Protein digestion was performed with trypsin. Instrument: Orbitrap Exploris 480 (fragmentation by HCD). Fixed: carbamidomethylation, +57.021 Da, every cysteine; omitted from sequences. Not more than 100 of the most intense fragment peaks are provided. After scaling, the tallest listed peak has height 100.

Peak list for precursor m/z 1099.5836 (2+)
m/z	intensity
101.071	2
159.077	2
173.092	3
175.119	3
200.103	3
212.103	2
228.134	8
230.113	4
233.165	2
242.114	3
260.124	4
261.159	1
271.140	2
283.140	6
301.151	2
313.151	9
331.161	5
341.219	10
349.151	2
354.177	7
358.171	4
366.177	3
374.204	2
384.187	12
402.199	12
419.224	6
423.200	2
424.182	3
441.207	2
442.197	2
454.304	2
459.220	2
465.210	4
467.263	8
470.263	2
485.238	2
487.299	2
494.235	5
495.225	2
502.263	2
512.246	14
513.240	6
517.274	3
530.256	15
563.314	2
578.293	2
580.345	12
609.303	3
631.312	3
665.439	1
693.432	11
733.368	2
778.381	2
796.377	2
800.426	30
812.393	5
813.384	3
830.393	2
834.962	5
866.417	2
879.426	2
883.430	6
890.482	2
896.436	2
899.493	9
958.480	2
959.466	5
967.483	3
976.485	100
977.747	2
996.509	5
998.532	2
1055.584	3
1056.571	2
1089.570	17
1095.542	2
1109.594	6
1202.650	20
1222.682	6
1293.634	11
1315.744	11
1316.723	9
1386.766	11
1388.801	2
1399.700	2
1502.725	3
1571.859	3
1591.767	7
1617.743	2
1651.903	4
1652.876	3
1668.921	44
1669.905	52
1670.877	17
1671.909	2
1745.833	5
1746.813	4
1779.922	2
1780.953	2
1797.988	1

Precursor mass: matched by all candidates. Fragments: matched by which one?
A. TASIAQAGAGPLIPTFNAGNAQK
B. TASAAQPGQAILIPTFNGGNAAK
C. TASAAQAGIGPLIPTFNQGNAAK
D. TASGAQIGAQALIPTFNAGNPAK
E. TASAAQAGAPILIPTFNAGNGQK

B.

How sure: 0.99
Peak annotations: {"101.071": "Q immonium", "159.077": "internal AS", "173.092": "b2", "200.103": "internal AQ", "212.103": "internal ASA-H2O", "230.113": "internal ASA", "242.114": "b3-H2O", "260.124": "b3", "271.140": "internal AAQ", "283.140": "internal QPG", "301.151": "internal ASAA", "313.151": "b4-H2O", "331.161": "b4", "354.177": "internal AQPG", "358.171": "internal SAAQ", "374.204": "a5", "384.187": "b5-H2O", "402.199": "b5", "467.263": "internal PGQAI", "502.263": "a6", "512.246": "b6-H2O", "517.274": "y6", "530.256": "b6", "580.345": "internal PGQAIL", "609.303": "b7-H2O", "631.312": "y7", "778.381": "y8", "812.393": "b9", "834.962": "y17^2", "879.426": "y9", "883.430": "b10", "890.482": "y18-NH3^2", "958.480": "y10-H2O", "959.466": "y10-NH3", "976.485": "y10", "996.509": "b11", "1089.570": "y11", "1109.594": "b12", "1202.650": "y12", "1222.682": "b13", "1315.744": "y13", "1386.766": "y14", "1571.859": "y16", "1651.903": "y17-NH3", "1668.921": "y17", "1779.922": "y18-NH3"}
Another precursor seems to contribute: VQLIGADGENM(+15.99)GVVPTDQALR/2 at m/z 1100.06, with y1 175.119, b2 228.134, b3 341.219, b4 454.304, y4 487.299, y7 800.426, y8 899.493, y10 1055.584, y14 1502.725